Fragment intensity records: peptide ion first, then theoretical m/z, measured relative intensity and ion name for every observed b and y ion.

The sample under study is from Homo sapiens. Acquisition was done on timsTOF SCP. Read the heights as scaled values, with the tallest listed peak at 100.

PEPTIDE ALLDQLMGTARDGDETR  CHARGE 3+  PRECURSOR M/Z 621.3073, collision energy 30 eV
276.167 | 41 y2
405.209 | 59 y3
413.239 | 40 b4
460.215 | 59 y8²⁺
510.739 | 46 y9²⁺
520.236 | 27 y4
539.250 | 72 y10²⁺
541.298 | 32 b5
577.258 | 33 y5
604.770 | 85 y11²⁺
654.382 | 37 b6
661.312 | 50 y12²⁺
692.285 | 39 y6
725.341 | 45 y13²⁺
782.855 | 100 y14²⁺
839.397 | 63 y15²⁺
895.939 | 58 y16²⁺

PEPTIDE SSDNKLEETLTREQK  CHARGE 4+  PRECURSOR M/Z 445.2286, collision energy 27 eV
404.141 | 50 b4
438.251 | 61 y7²⁺
502.772 | 13 y8²⁺
567.293 | 47 y9²⁺
623.836 | 73 y10²⁺
645.320 | 60 b6
661.363 | 100 y5
687.883 | 69 y11²⁺
744.904 | 97 y12²⁺
774.447 | 43 y6
875.495 | 36 y7
1133.580 | 45 y9

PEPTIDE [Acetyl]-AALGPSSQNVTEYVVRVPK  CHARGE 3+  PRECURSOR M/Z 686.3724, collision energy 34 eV
244.166 | 34 y2
298.176 | 40 b3
343.234 | 32 y3
355.198 | 71 b4
499.335 | 45 y4
595.351 | 39 y10²⁺
598.404 | 53 y5
697.472 | 18 y6
716.401 | 48 y12²⁺
759.917 | 64 y13²⁺
803.433 | 53 y14²⁺
851.960 | 100 y15²⁺
860.535 | 26 y7
880.471 | 37 y16²⁺
937.013 | 29 y17²⁺
972.531 | 4 y18²⁺
989.578 | 29 y8
1090.625 | 9 y9
1303.737 | 25 y11

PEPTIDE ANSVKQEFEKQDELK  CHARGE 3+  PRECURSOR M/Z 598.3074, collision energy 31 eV
260.197 | 61 y2
273.119 | 52 b3
379.196 | 72 b7²⁺
380.714 | 55 y6²⁺
389.239 | 53 y3
445.235 | 55 y7²⁺
500.283 | 27 b5
504.266 | 41 y4
518.769 | 78 y8²⁺
583.290 | 37 y9²⁺
628.341 | 11 b6
632.325 | 33 y5
647.320 | 100 y10²⁺
702.841 | 65 b12²⁺
711.367 | 55 y11²⁺
757.384 | 41 b7
760.420 | 46 y6
760.901 | 56 y12²⁺
767.363 | 69 b13²⁺
804.417 | 46 y13²⁺
861.439 | 52 y14²⁺
889.463 | 42 y7
1033.495 | 66 b9
1036.531 | 38 y8
1165.573 | 34 y9
1293.632 | 5 y10

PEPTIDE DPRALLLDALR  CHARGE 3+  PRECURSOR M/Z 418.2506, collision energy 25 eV
180.124 | 7 y3²⁺
288.203 | 100 y2
440.225 | 61 b4
474.267 | 67 y4
587.351 | 69 y5

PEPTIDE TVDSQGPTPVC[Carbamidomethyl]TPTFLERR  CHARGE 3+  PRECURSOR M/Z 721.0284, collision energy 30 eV
316.150 | 77 b3
403.182 | 52 b4
459.761 | 48 y7²⁺
531.241 | 51 b5
588.262 | 30 b6
590.301 | 68 y9²⁺
639.835 | 25 y10²⁺
688.361 | 60 y11²⁺
738.885 | 52 y12²⁺
786.363 | 46 b8
787.411 | 44 y13²⁺
815.922 | 76 y14²⁺
879.951 | 61 y15²⁺
923.467 | 33 y16²⁺
980.981 | 100 y17²⁺
982.484 | 61 b10

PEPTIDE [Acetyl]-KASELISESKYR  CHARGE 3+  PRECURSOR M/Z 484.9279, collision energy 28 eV
242.150 | 26 b2
329.182 | 74 b3
385.196 | 68 y6²⁺
458.225 | 43 b4
558.301 | 99 b10²⁺
641.836 | 100 y11²⁺
682.352 | 57 y5
769.384 | 36 y6

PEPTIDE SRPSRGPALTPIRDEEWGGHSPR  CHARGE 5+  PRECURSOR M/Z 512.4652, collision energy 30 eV
244.140 | 35 b2
248.635 | 49 y4²⁺
272.172 | 32 y2
292.667 | 34 b5²⁺
305.656 | 52 y6²⁺
341.193 | 56 b3
359.204 | 100 y3
398.696 | 36 y7²⁺
405.222 | 57 b8²⁺
428.225 | 16 b4
461.764 | 41 b9²⁺
463.217 | 42 y8²⁺
496.263 | 64 y4
512.288 | 39 b10²⁺
553.284 | 60 y5
585.252 | 28 y10²⁺
610.306 | 57 y6
641.348 | 33 b6
738.401 | 27 b7
768.371 | 42 y13²⁺
796.385 | 24 y7
817.442 | 20 b15²⁺
818.895 | 26 y14²⁺
910.956 | 25 y16²⁺

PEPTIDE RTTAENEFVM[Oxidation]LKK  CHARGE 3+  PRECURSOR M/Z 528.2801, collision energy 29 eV
275.208 | 38 y2
280.145 | 100 b5²⁺
359.204 | 41 b3
388.292 | 62 y3
401.688 | 43 b7²⁺
430.241 | 54 b4
455.757 | 79 y7²⁺
475.222 | 80 b8²⁺
524.757 | 17 b9²⁺
535.327 | 67 y4
559.283 | 52 b5
634.396 | 43 y5
673.326 | 48 b6
781.464 | 57 y6
802.369 | 84 b7
910.507 | 43 y7
949.437 | 27 b8
1024.550 | 40 y8
1048.506 | 32 b9
1195.541 | 20 b10

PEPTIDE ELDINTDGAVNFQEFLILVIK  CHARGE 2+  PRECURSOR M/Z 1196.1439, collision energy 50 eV
358.161 | 64 b3
359.265 | 69 y3
471.245 | 60 b4
472.349 | 100 y4
585.288 | 36 b5
686.336 | 66 b6
698.517 | 72 y6
801.362 | 80 b7
858.384 | 55 b8
929.421 | 45 b9
974.628 | 55 y8
1363.798 | 56 y11

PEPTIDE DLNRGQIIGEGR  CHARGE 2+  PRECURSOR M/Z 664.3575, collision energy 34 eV
418.204 | 63 y4
499.262 | 52 b4
531.289 | 82 y5
556.284 | 100 b5
684.342 | 63 b6
797.426 | 62 b7
829.453 | 43 y8

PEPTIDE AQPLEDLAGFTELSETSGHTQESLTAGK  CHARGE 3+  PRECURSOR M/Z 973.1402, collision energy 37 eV
200.103 | 97 b2
410.240 | 44 b4
536.275 | 37 y10²⁺
539.282 | 40 b5
767.393 | 16 b7
823.405 | 27 y16²⁺
838.430 | 24 b8
887.926 | 9 y17²⁺
895.452 | 37 b9
938.450 | 40 y18²⁺
1040.495 | 47 y20²⁺
1076.014 | 100 y21²⁺
1171.543 | 45 b22²⁺
1254.590 | 28 y24²⁺
1359.659 | 39 y26²⁺

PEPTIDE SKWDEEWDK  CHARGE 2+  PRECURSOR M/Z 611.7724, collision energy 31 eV
262.140 | 100 y2
402.214 | 63 b3
448.219 | 77 y3
517.241 | 16 b4
577.262 | 77 y4
706.304 | 84 y5
775.326 | 76 b6
821.331 | 62 y6
961.405 | 36 b7
1007.411 | 72 y7
1076.432 | 69 b8